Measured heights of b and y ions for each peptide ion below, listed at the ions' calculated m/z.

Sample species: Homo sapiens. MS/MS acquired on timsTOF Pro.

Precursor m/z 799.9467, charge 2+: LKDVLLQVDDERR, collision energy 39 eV
[242.19, 28] (b2)
[331.22, 41] (y2)
[357.21, 41] (b3)
[456.28, 85] (b4)
[460.26, 88] (y3)
[569.37, 29] (b5)
[575.29, 100] (y4)
[682.45, 31] (b6)
[690.32, 25] (y5)
[789.38, 25] (y6)
[810.51, 8] (b7)
[909.58, 23] (b8)
[917.44, 44] (y7)
[1024.60, 20] (b9)
[1030.53, 9] (y8)
[1139.63, 16] (b10)
[1143.61, 12] (y9)
[1268.67, 14] (b11)
[1357.71, 3] (y11)
[1424.77, 13] (b12)

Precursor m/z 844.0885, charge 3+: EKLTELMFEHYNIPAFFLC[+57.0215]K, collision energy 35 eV
[258.14, 57] (b2)
[307.14, 25] (y2)
[371.23, 86] (b3)
[441.73, 54] (y7²⁺)
[472.28, 46] (b4)
[561.28, 38] (b9²⁺)
[567.30, 61] (y4)
[601.32, 81] (b5)
[629.81, 49] (b10²⁺)
[705.36, 25] (y11²⁺)
[711.34, 100] (b11²⁺)
[714.40, 24] (b6)
[768.36, 43] (b12²⁺)
[769.88, 25] (y12²⁺)
[824.91, 45] (b13²⁺)
[843.41, 35] (y13²⁺)
[845.44, 47] (b7)
[873.43, 50] (b14²⁺)
[882.45, 56] (y7)
[908.93, 43] (y14²⁺)
[908.95, 61] (b15²⁺)
[965.47, 35] (y15²⁺)
[982.48, 48] (b16²⁺)
[1029.99, 36] (y16²⁺)
[1056.02, 32] (b17²⁺)
[1080.52, 31] (y17²⁺)
[1109.58, 10] (y9)
[1137.06, 54] (y18²⁺)
[1272.64, 26] (y10)
[1421.68, 10] (b11)

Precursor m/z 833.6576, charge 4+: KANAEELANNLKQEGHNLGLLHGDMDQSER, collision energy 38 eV
[391.19, 42] (y3)
[471.24, 85] (b9²⁺)
[514.26, 51] (b5)
[519.25, 72] (y4)
[528.26, 57] (b10²⁺)
[537.72, 52] (y9²⁺)
[594.26, 34] (y10²⁺)
[634.28, 39] (y5)
[643.30, 50] (b6)
[679.31, 18] (y12²⁺)
[712.88, 19] (b13²⁺)
[735.85, 26] (y13²⁺)
[756.39, 64] (b7)
[765.32, 31] (y6)
[792.88, 83] (y14²⁺)
[805.91, 100] (b15²⁺)
[827.43, 36] (b8)
[880.35, 52] (y7)
[889.92, 45] (y16²⁺)
[931.46, 20] (b17²⁺)
[937.37, 9] (y8)
[941.47, 27] (b9)
[954.44, 54] (y17²⁺)
[988.00, 38] (b18²⁺)
[1016.51, 18] (b19²⁺)
[1018.47, 45] (y18²⁺)
[1055.51, 11] (b10)
[1073.06, 48] (b20²⁺)
[1074.43, 40] (y9)
[1082.51, 26] (y19²⁺)
[1129.60, 27] (b21²⁺)
[1187.51, 11] (y10)
[1196.08, 45] (y21²⁺)
[1288.62, 9] (y23²⁺)

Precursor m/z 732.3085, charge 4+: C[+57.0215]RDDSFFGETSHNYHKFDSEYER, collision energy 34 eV
[317.62, 41] (b5²⁺)
[464.68, 18] (b7²⁺)
[467.22, 38] (y3)
[493.20, 76] (b8²⁺)
[537.25, 34] (y8²⁺)
[547.19, 31] (b4)
[596.27, 8] (y4)
[605.78, 43] (y9²⁺)
[608.24, 43] (b10²⁺)
[634.22, 99] (b5)
[683.30, 37] (y5)
[687.31, 24] (y10²⁺)
[720.29, 47] (b12²⁺)
[744.33, 43] (y11²⁺)
[777.31, 36] (b13²⁺)
[781.29, 87] (b6)
[798.33, 56] (y6)
[812.86, 29] (y12²⁺)
[856.38, 63] (y13²⁺)
[906.90, 77] (y14²⁺)
[928.36, 68] (b7)
[945.39, 29] (y7)
[971.42, 33] (y15²⁺)
[985.38, 29] (b8)
[991.42, 52] (b16²⁺)
[999.93, 100] (y16²⁺)
[1064.95, 10] (b17²⁺)
[1073.47, 37] (y17²⁺)
[1073.49, 30] (y8)
[1114.43, 10] (b9)
[1147.00, 8] (y18²⁺)
[1210.55, 19] (y9)
[1215.47, 34] (b10)

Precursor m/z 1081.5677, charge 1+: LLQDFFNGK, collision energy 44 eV
[465.25, 54] (y4)
[470.26, 48] (b4)
[612.31, 99] (y5)
[617.33, 37] (b5)
[727.34, 69] (y6)
[764.40, 32] (b6)
[855.40, 100] (y7)
[878.44, 14] (b7)
[935.46, 30] (b8)
[968.48, 79] (y8)

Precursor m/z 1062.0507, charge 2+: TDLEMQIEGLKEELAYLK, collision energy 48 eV
[217.08, 31] (b2)
[260.20, 55] (y2)
[330.17, 38] (b3)
[423.26, 51] (y3)
[459.21, 100] (b4)
[494.30, 38] (y4)
[590.25, 78] (b5)
[607.38, 31] (y5)
[718.31, 74] (b6)
[736.42, 41] (y6)
[831.39, 65] (b7)
[865.47, 38] (y7)
[960.43, 47] (b8)
[993.56, 17] (y8)
[1017.46, 7] (b9)
[1106.65, 8] (y9)
[1130.54, 34] (b10)
[1163.67, 45] (y10)
[1258.63, 17] (b11)
[1292.71, 35] (y11)
[1387.68, 8] (b12)
[1405.79, 32] (y12)
[1533.85, 7] (y13)
[1664.89, 7] (y14)
[1700.84, 23] (b15)

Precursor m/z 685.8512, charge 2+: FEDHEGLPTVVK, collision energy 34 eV
[246.18, 41] (y2)
[345.25, 54] (y3)
[446.30, 16] (y4)
[529.20, 58] (b4)
[543.35, 100] (y5)
[658.25, 76] (b5)
[713.46, 85] (y7)
[715.27, 41] (b6)
[828.35, 22] (b7)
[842.50, 37] (y8)
[979.56, 19] (y9)
[1026.45, 9] (b9)
[1094.58, 27] (y10)
[1125.52, 10] (b10)
[1224.59, 34] (b11)

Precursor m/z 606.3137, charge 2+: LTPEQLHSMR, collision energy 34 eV
[393.19, 53] (y3)
[530.25, 98] (y4)
[569.29, 64] (b5)
[643.33, 31] (y5)
[771.39, 100] (y6)
[900.44, 48] (y7)
[997.49, 78] (y8)
[1037.51, 47] (b9)